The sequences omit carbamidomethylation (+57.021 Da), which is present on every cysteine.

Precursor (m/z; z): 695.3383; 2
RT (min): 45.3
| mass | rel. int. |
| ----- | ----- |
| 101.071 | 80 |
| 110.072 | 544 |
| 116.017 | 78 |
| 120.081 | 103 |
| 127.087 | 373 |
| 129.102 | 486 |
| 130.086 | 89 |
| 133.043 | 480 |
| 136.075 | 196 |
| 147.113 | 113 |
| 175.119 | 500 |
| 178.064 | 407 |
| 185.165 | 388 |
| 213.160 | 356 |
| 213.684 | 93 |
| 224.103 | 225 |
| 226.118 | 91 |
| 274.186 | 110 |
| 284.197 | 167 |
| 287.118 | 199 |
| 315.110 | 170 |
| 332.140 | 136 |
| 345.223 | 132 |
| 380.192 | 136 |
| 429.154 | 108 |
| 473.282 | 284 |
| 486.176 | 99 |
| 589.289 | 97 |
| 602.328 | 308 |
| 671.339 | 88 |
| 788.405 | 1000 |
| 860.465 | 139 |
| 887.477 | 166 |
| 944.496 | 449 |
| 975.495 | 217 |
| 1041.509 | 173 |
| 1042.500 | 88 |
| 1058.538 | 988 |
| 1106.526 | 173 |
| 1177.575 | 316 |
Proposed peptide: CK[Carbamyl]NGVWEQAVR (very likely); else [Carbamyl]-CKNGVWEQAVR (long shot)
The doubt is over which residue is modified.
Modifications: carbamylation on K2
Formula: C58H92N20O18S
Calculated monoisotopic mass: 1388.6619 Da
Backbone bonds with an ion: 9 of 10
Species: Dreissena polymorpha
Neutral mass: 1388.662 Da
Interpreted peaks (best match):
788.405,y6
1058.538,y9
175.119,y1
133.043,a1
944.496,y8
602.328,y5
473.282,y4
1041.509,y9-NH3
315.110,b2-NH3
887.477,y7
332.140,b2
345.223,y3
274.186,y2
429.154,b3-NH3
486.176,b4-NH3
101.071,imm(Q)

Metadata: The sample analysed here came from Dreissena polymorpha. The digestion used trypsin. Analysis was carried out on Q Exactive HF.